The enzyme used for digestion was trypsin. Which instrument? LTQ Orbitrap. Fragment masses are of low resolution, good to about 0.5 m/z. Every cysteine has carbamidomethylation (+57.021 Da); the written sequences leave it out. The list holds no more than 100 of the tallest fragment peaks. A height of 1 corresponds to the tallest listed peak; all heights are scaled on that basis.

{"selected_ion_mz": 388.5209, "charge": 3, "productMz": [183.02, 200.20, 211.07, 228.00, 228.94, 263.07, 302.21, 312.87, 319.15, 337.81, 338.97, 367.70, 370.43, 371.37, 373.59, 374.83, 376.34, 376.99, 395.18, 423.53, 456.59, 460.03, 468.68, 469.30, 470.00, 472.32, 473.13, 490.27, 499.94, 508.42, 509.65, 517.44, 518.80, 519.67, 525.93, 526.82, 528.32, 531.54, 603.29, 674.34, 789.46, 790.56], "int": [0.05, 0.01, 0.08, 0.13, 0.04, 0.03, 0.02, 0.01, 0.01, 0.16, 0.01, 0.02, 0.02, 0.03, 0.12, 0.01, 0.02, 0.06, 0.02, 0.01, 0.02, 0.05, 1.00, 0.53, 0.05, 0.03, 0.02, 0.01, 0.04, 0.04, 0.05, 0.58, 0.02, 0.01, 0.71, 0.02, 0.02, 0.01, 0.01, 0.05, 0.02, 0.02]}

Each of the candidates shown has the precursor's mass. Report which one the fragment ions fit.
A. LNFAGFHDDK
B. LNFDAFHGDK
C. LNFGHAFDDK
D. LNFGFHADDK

Chosen: B (LNFDAFHGDK). Matched b and y ions: 8 for A, 16 for B, 9 for C and 8 for D.

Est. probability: 0.99
Fragment annotation:
ion	m/z
y6	674.34
y6²⁺	337.81
y7	789.46
y7²⁺	395.18
y8²⁺	468.68
y9²⁺	525.93
b2	228.00
b2-NH3	211.07
b4-H2O	472.32